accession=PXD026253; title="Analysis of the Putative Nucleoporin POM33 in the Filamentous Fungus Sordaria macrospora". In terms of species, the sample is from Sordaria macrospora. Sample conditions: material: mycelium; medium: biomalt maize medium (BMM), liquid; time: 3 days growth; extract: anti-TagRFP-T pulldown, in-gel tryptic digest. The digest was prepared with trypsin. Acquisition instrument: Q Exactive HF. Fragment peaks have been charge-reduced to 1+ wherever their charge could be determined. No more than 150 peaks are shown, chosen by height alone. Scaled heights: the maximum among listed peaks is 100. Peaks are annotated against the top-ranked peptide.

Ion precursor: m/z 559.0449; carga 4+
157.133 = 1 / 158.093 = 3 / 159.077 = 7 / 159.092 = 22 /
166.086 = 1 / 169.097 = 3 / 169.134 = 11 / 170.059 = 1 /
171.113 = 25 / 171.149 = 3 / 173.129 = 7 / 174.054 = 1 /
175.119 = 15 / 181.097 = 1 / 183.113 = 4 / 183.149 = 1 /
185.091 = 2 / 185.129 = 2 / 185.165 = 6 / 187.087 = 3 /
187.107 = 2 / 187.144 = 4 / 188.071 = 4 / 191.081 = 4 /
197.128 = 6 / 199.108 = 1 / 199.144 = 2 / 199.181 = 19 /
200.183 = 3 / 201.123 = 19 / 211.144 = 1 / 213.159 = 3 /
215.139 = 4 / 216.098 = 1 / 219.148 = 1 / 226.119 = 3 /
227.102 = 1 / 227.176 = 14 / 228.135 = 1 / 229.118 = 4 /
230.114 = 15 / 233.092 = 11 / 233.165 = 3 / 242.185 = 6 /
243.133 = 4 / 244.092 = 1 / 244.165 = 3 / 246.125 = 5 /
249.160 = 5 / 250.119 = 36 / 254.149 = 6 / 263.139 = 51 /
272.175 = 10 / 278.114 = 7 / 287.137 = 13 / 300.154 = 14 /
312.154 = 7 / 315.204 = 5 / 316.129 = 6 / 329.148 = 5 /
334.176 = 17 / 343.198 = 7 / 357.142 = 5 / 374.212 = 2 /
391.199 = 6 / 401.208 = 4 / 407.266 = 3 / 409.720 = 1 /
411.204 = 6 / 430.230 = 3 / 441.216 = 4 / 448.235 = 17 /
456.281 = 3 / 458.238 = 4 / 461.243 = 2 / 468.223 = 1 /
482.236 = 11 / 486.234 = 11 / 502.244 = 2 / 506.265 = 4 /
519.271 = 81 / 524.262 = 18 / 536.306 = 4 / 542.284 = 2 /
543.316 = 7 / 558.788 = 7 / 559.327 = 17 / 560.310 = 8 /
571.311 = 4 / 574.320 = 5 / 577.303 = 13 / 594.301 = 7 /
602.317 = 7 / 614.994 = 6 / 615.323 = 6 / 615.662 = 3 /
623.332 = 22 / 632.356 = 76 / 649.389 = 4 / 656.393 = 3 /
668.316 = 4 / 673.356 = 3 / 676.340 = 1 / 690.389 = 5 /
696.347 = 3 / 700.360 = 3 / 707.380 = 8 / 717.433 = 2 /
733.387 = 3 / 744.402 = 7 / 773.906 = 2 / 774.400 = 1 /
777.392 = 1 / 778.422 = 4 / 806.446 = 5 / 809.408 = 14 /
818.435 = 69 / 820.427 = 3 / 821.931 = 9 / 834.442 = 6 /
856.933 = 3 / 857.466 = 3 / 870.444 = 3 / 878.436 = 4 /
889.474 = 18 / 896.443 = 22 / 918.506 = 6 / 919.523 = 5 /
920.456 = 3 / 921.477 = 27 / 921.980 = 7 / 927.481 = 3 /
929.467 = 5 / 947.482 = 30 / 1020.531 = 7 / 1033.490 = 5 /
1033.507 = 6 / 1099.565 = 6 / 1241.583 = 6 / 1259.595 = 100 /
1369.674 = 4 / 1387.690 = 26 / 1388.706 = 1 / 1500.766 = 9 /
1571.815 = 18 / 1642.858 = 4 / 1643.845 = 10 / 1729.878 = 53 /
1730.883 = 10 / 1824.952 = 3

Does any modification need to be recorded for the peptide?
No, there is none to report.

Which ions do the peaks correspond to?
y1	175.119
y3	524.262
y4	623.332
y5	809.408
y6	896.443
y7	1033.507
y9	1259.595
y10	1387.690
y11	1500.766
y12	1571.815
y13	1642.858
y13++	821.931
y14	1729.878
y14+++	577.303
y15+++	614.994
b2	278.114
b3	391.199
b7	733.387
y1-NH3	158.093
y6-H2O	878.436
y9-H2O	1241.583
y10-H2O	1369.674
y14-NH3++	856.933
y15-H2O	1824.952
a2	250.119
internal SAA	230.114
internal LSAA	343.198
W immonium	159.092
y15+++ iso1	615.323
y15+++ iso2	615.662
y14 iso1	1730.883

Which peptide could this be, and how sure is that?
  NYLLSAALKPEHSWVYWR	high, 99%

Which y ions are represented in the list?
y1, y3, y4, y5, y6, y7, y9, y10, y11, y12, y13, y14 and y15.